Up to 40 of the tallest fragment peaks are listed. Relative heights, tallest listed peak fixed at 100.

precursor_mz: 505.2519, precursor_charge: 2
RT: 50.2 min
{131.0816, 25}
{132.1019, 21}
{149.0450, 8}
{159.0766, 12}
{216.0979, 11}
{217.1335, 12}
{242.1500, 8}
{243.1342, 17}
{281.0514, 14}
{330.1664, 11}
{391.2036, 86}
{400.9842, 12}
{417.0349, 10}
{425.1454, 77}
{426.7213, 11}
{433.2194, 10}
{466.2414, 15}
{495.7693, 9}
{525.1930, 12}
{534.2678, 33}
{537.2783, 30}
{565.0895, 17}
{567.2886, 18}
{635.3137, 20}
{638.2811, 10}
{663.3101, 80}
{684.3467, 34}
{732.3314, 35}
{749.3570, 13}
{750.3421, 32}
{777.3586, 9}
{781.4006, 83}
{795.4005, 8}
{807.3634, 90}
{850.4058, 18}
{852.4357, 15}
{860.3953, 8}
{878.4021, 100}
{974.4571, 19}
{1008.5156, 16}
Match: RDVYTGDAL
P(correct): 0.50
Also possible: RDVYTDGAL 0.40; REFTESQL 0.05
Annotated peaks (top candidate): [(132.1019, "y1"), (534.2678, "b4"), (635.3137, "b5"), (807.3634, "b7"), (850.4058, "a8"), (860.3953, "b8-H2O"), (878.4021, "b8")]

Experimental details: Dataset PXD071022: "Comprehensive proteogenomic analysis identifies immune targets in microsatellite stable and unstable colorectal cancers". Organism: Homo sapiens. Experimental condition: material: primary tumor tissue (colon); clinical group: colorectal adenocarcinoma; extract: HLA class I peptides (W6/32 immunoprecipitation). The peptides went into the measurement without being digested by a protease. Measured on Orbitrap Ascend.